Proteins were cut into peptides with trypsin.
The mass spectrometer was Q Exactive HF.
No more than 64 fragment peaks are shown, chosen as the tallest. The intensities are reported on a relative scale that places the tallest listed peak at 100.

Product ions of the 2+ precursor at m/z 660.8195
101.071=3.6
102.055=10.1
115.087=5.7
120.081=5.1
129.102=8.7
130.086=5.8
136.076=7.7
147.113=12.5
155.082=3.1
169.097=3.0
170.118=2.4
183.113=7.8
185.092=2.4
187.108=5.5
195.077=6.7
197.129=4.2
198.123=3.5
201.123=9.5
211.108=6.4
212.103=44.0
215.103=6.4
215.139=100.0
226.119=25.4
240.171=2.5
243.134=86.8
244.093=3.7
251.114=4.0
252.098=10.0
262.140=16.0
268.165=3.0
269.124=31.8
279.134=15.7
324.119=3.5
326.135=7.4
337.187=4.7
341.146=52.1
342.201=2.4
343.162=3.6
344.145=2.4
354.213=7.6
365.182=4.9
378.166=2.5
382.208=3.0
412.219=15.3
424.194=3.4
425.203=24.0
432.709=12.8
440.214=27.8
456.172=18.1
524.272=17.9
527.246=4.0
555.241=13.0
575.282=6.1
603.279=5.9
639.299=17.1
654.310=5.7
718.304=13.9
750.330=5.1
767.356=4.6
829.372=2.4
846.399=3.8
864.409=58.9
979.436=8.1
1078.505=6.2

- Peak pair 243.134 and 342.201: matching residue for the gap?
  Observed 99.067, residue mass 99.068, matched to valine (V).

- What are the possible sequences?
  {"IEVDPQDVYDK": 0.99}

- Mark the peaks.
  147.11 is y1; 262.14 is y2; 425.20 is y3; 524.27 is y4; 639.30 is y5; 767.36 is y6; 864.41 is y7; 432.71 is y7^2+; 979.44 is y8; 1078.51 is y9; 243.13 is b2; 342.20 is b3; 129.10 is y1-18; 130.09 is y1-17; 750.33 is y6-17; 846.40 is y7-18; 424.19 is y7-17^2+; 215.14 is a2; 187.11 is int VD-28; 198.12 is int PQ-28; 215.10 is int VD; 226.12 is int PQ; 244.09 is int QD; 326.14 is int EVD-18; 341.15 is int DPQ; 343.16 is int QDV; 344.15 is int EVD; 378.17 is int DVY; 440.21 is int VDPQ; 456.17 is int DPQD; 603.28 is int PQDVY; 718.30 is int PQDVYD; 101.07 is imm. Q; 102.06 is imm. E; 136.08 is imm. Y